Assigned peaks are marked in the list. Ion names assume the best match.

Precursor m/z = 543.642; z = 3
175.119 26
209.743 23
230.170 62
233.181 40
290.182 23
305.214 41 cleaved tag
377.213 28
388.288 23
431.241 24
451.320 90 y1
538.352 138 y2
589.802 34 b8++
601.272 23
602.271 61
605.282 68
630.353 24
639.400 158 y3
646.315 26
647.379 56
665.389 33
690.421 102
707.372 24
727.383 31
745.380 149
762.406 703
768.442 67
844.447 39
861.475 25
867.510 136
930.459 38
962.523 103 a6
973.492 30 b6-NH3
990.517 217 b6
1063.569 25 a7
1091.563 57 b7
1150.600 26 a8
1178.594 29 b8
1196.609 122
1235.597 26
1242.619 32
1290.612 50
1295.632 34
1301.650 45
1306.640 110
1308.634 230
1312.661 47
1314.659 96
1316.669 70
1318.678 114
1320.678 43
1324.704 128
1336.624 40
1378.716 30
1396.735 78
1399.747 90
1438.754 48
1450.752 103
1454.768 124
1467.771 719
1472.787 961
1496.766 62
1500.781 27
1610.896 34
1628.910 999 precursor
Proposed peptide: NK[TMTpro]EEQGTSK[TMTpro] (0.25)
Observed mass: 1627.904 Da

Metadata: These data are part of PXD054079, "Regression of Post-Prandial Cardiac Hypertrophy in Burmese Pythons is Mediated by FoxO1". In terms of species, the sample is from Python bivittatus. enzyme=trypsin. Acquisition instrument: Q Exactive HF-X. Multiply charged fragments may be listed at their singly charged m/z, since the data were charge-deconvoluted.